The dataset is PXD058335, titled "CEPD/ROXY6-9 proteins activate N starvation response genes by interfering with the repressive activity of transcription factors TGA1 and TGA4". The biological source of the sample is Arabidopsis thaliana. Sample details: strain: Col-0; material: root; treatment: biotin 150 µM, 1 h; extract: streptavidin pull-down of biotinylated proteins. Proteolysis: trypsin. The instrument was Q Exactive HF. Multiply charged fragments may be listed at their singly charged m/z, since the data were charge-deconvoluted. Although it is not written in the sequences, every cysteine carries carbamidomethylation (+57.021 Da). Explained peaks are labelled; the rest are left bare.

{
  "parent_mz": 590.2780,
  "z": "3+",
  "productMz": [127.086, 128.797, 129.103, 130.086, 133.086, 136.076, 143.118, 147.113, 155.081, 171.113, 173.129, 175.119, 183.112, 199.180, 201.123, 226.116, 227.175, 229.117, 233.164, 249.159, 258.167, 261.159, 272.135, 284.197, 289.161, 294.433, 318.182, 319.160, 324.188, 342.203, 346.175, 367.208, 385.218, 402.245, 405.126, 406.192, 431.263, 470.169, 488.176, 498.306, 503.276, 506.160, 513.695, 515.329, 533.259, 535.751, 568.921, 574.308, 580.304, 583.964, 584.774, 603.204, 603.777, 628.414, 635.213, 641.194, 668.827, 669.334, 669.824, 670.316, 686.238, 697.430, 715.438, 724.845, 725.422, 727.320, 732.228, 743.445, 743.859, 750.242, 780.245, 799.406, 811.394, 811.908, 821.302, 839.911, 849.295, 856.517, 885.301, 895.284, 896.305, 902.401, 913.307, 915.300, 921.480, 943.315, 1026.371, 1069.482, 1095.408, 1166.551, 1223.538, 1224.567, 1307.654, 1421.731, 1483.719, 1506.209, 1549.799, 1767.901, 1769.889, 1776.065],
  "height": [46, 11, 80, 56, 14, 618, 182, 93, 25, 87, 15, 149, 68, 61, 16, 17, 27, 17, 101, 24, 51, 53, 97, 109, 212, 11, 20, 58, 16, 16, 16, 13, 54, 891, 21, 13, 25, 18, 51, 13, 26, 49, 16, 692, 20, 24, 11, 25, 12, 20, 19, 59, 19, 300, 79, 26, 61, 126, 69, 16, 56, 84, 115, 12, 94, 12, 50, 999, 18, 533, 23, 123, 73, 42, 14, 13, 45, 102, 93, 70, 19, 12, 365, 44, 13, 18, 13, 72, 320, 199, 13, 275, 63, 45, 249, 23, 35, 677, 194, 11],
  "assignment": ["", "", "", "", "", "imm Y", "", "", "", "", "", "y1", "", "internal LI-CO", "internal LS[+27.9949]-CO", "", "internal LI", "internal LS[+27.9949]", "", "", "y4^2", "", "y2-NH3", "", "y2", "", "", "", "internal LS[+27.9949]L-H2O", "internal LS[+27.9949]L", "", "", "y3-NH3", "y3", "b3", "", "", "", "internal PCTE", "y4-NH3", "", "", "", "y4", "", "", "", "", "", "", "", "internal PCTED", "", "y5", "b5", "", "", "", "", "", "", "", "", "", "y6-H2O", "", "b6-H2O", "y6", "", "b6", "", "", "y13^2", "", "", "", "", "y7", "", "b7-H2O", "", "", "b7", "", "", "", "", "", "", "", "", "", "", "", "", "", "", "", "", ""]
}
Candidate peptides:
1. M[+15.9949]PCTEDYLS[+27.9949]LILNR (prob. 0.90)
Modified residues: oxidation on M1 and formylation on S9 | Chemical formula: C75H121N19O26S2 | Calculated monoisotopic mass: 1767.8172 Da | Error: -2.8 ppm | Share of listed intensity explained: 55% | Backbone bonds with an ion: 11 of 13 | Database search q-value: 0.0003 | Order taken from the database: P2-C3, T4-E5